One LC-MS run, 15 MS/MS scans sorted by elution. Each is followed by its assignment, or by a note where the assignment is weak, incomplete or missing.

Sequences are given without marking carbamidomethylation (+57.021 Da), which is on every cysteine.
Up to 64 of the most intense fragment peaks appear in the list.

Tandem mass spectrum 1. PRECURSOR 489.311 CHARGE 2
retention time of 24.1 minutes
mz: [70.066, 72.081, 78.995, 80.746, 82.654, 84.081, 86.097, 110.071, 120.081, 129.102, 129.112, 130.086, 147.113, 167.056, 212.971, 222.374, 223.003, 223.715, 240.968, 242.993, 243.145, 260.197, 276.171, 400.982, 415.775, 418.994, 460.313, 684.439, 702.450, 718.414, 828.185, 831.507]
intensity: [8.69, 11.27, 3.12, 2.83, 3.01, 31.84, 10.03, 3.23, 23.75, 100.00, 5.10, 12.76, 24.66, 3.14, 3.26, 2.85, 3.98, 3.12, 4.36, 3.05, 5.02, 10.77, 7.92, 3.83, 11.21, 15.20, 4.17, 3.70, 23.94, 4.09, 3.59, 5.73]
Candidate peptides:
* KNAKYLLK | low
Explained peaks: imm. K-NH3 at 84.081, imm. L/I at 86.097, y1-H2O at 129.102, y1-NH3 at 130.086, y1 at 147.113, b2 at 243.145, y2 at 260.197, b7 at 831.507

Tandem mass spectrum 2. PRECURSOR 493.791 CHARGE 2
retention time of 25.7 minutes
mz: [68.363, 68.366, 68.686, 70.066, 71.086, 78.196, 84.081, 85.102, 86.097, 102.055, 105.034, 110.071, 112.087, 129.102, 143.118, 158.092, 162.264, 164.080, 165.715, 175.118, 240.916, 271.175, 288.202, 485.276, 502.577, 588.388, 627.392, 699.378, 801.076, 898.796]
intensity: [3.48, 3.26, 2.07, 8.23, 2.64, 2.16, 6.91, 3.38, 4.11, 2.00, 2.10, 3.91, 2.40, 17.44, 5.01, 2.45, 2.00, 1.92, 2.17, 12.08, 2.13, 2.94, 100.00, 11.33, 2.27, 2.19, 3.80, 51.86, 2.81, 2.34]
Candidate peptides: no confident match

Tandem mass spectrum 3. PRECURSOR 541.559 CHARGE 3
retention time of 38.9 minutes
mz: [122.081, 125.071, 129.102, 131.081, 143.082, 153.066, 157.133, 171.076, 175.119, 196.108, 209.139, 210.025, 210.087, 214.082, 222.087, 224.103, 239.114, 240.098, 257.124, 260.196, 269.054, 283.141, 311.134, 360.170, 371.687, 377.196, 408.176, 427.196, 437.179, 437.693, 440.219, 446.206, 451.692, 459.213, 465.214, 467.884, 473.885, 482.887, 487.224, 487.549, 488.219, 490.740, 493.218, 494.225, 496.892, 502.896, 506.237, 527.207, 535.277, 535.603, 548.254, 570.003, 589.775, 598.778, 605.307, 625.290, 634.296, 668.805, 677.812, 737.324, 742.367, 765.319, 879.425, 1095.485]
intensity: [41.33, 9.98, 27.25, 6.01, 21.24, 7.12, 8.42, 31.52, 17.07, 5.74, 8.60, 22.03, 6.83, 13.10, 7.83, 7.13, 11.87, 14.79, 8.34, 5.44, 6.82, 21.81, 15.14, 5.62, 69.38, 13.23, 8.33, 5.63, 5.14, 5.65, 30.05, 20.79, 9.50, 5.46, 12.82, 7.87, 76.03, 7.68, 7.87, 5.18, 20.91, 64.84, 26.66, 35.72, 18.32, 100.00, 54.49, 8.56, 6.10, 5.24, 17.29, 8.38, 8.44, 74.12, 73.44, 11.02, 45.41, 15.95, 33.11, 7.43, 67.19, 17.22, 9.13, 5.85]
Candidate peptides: no reliable match

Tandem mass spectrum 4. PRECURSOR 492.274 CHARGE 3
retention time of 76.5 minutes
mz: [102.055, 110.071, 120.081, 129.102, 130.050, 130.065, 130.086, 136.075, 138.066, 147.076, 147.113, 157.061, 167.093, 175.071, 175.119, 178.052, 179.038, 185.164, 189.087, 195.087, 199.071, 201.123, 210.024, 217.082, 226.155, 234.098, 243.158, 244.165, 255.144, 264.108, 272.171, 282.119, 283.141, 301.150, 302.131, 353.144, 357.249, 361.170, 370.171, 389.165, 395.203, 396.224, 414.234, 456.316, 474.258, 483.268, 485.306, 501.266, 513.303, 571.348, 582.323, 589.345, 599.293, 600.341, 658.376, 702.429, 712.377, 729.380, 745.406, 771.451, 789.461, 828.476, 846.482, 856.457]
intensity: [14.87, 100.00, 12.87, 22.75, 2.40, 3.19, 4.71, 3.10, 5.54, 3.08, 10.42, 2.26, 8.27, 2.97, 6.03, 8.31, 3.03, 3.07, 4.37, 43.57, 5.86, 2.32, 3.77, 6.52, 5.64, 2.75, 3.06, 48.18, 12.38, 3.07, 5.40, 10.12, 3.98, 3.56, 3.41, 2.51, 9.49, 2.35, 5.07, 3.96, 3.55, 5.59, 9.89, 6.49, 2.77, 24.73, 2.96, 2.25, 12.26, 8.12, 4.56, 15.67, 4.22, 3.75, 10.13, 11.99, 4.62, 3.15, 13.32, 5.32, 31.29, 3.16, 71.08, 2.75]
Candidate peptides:
* [Acetyl]-TSVKLSIHHGTPR | very low
* TFQKVPDQKGTPK selected as M+1 | very low
Explained peaks (best match): imm. H at 110.071, y1 at 175.119, y2-NH3 at 255.144, y2 at 272.171, b5 at 571.348, b6 at 658.376, b7 at 771.451
Probable co-eluting peptide: DGKLVSESSDVLPK [z=3] - y1 at 147.113, y2 at 244.165, b3 at 301.150, y3 at 357.249, b4 at 414.234, y4 at 456.316, b5 at 513.303, b7 at 729.380, y7 at 745.406

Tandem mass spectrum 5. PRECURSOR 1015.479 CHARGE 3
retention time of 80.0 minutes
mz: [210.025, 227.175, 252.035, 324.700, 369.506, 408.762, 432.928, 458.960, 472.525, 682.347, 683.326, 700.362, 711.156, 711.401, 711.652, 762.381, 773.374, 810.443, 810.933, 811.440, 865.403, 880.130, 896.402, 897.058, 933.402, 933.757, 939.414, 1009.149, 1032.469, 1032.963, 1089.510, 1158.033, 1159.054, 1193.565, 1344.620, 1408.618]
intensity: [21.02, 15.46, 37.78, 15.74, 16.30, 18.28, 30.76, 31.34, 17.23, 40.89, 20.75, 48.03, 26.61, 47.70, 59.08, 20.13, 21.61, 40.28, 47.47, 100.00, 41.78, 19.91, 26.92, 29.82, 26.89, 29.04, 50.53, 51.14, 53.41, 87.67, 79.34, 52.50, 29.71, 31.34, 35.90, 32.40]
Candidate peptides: unidentified

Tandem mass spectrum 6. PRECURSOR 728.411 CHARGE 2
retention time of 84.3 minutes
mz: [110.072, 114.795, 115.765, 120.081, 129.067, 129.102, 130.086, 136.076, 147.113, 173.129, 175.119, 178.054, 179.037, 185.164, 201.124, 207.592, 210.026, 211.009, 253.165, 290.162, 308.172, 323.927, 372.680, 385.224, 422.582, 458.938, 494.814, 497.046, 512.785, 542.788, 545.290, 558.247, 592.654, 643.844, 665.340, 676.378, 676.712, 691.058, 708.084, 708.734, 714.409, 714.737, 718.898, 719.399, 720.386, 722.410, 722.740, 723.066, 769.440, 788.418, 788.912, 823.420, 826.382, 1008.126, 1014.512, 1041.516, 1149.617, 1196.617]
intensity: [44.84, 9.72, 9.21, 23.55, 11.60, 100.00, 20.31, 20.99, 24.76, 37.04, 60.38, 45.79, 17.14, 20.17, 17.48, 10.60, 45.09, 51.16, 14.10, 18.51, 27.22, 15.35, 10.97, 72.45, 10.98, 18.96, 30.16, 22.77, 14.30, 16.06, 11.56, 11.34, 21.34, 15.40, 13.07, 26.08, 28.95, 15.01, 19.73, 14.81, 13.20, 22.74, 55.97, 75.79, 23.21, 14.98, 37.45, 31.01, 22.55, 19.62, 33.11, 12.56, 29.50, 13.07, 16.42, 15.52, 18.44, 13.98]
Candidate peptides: none found

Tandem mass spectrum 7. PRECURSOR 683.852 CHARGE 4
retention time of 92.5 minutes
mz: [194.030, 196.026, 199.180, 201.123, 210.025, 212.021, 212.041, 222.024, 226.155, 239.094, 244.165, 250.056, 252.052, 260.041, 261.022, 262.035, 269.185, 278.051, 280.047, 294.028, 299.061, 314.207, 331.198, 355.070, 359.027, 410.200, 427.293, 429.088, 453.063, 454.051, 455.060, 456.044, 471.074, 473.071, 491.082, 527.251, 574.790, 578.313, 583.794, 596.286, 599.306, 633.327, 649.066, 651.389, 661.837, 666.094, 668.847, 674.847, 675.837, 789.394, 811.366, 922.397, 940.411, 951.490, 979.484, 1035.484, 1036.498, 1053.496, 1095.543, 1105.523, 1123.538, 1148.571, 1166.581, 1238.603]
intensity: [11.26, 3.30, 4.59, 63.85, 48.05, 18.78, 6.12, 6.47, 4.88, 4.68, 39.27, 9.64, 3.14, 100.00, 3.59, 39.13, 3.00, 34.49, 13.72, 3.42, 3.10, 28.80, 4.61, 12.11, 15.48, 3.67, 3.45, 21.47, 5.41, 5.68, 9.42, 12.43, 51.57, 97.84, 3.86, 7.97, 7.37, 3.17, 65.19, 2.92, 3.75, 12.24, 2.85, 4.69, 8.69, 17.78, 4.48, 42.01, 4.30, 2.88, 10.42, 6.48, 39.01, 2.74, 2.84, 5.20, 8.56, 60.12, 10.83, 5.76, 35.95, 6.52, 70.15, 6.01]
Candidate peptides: unassigned

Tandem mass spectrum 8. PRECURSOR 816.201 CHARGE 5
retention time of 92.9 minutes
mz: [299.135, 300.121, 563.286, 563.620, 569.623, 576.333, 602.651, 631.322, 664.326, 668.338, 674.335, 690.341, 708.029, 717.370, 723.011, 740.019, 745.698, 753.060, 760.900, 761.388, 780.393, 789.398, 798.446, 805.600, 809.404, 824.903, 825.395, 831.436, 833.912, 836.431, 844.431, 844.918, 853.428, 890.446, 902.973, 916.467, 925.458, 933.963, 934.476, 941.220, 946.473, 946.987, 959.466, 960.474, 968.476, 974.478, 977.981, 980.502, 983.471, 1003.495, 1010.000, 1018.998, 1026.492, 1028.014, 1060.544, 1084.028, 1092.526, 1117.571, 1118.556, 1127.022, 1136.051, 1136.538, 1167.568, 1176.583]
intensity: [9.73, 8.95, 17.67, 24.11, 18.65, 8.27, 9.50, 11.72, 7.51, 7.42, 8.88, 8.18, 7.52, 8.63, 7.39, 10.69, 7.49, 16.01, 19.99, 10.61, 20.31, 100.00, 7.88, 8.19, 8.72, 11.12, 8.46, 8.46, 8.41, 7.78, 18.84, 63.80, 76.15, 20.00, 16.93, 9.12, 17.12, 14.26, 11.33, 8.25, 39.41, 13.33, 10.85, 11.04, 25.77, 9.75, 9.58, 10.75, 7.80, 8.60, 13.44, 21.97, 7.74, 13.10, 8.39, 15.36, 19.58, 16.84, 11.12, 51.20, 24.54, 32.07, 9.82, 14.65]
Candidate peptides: none found

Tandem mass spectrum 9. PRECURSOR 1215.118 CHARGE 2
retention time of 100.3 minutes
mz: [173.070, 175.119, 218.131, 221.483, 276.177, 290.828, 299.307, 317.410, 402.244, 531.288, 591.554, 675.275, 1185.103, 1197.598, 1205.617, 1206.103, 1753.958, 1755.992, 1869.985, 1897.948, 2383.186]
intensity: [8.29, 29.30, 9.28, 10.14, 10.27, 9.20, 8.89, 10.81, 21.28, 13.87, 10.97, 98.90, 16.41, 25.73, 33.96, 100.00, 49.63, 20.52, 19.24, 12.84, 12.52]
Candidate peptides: no confident match

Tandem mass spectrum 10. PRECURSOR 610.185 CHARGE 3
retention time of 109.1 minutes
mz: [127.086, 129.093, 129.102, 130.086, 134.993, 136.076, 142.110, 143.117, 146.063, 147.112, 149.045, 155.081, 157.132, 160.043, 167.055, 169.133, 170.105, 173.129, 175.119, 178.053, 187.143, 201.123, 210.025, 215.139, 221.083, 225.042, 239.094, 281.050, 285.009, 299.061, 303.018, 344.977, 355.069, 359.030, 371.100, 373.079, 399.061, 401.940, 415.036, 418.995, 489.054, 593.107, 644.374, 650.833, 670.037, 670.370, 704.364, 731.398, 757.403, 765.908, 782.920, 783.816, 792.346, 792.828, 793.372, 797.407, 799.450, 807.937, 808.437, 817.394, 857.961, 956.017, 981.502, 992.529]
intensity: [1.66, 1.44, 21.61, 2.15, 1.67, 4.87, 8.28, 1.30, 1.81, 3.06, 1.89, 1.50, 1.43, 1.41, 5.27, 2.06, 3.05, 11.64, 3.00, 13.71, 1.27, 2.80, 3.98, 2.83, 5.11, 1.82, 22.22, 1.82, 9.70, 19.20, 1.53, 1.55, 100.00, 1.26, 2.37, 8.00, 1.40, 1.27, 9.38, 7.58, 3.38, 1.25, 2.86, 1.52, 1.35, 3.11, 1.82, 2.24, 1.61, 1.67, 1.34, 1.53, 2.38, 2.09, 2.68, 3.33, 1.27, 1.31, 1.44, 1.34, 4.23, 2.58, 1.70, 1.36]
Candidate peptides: no peptide assigned

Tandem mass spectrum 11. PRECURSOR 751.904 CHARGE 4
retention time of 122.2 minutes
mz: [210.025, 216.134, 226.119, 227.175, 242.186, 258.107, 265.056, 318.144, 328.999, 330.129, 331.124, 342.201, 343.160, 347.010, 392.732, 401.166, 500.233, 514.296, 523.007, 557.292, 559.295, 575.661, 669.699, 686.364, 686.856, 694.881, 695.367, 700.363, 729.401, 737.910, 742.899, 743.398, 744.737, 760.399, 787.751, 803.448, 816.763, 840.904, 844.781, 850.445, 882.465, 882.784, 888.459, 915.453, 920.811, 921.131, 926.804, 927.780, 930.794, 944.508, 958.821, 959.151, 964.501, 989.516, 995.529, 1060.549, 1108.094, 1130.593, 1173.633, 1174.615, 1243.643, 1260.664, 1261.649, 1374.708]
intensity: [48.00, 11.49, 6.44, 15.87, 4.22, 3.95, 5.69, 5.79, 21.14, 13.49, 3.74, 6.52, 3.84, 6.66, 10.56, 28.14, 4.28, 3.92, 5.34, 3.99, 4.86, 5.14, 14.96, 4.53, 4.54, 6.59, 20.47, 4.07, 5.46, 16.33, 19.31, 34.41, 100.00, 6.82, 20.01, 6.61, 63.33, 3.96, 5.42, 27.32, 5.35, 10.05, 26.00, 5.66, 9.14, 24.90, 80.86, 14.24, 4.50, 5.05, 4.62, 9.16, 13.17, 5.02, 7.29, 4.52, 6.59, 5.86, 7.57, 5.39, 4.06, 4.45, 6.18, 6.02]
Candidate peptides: no confident match

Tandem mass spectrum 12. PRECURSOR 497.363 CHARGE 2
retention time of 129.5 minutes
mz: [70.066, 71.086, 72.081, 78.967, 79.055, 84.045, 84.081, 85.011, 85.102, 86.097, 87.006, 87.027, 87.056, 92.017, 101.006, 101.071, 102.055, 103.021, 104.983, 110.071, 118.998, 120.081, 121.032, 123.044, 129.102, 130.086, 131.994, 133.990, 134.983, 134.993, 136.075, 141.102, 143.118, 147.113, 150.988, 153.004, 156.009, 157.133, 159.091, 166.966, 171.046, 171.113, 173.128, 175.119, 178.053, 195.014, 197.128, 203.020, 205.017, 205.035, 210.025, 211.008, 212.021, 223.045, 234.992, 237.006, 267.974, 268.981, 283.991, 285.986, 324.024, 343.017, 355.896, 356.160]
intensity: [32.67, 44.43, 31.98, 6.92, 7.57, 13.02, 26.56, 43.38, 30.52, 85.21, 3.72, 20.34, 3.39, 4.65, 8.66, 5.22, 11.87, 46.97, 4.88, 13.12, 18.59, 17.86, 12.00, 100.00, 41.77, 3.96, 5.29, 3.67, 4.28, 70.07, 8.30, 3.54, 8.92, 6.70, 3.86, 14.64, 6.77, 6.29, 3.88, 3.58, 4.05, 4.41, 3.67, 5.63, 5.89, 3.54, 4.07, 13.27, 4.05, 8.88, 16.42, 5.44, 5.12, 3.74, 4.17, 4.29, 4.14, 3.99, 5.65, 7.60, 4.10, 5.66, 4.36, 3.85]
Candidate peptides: no reliable match

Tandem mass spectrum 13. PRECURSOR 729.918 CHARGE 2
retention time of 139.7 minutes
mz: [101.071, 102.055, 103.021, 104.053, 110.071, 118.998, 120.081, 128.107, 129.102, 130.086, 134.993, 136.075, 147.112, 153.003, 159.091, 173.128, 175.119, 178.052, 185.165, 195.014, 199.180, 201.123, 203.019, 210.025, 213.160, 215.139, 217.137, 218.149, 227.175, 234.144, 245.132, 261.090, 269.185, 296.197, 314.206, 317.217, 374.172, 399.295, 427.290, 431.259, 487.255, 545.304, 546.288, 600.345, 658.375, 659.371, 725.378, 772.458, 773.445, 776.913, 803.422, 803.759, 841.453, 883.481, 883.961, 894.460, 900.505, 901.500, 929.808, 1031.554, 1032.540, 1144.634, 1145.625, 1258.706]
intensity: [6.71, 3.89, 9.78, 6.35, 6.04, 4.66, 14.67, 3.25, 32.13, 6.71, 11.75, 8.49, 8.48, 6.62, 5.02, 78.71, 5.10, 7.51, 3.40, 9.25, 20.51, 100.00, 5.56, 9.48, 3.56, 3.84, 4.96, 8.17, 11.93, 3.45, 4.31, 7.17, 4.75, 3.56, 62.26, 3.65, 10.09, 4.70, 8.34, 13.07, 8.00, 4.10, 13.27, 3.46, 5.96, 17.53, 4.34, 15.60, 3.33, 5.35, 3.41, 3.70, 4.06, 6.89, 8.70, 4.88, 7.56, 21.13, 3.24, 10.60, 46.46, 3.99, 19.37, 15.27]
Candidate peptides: no peptide assigned

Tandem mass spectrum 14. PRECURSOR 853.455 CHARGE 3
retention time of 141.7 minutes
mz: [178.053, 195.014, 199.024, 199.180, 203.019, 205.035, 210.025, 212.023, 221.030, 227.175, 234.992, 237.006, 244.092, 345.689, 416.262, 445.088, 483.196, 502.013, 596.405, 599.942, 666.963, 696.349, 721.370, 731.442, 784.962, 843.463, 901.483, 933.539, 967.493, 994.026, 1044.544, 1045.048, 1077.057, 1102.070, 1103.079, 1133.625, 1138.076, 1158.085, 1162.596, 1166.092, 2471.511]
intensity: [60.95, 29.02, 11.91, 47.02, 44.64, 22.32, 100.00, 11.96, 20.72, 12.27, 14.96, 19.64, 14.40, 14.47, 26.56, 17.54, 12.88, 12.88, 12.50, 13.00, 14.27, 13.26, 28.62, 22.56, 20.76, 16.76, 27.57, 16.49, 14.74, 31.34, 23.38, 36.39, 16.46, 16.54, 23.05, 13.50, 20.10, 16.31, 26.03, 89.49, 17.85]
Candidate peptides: no peptide assigned

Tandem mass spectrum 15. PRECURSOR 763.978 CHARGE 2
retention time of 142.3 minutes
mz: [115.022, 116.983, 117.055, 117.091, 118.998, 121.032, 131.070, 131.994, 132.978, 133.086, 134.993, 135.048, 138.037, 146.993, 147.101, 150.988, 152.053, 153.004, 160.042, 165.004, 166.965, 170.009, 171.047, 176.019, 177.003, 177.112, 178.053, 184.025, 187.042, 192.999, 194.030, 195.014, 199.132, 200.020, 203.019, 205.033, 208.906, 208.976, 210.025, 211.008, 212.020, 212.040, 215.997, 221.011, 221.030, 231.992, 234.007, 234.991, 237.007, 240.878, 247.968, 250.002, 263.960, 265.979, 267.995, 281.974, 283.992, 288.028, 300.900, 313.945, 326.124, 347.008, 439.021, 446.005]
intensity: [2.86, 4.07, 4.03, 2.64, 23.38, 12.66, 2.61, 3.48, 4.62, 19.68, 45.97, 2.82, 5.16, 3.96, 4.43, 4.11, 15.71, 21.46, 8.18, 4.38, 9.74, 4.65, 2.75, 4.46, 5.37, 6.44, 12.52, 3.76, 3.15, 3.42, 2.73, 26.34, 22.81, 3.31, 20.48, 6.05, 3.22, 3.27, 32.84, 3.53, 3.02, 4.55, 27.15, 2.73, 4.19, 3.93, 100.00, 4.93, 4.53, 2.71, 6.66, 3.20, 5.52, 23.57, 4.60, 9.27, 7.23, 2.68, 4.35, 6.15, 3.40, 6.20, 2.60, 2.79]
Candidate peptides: unassigned

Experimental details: Species in the dataset: Homo sapiens and Mus musculus. Protease used: trypsin. The measurements were made on Q Exactive.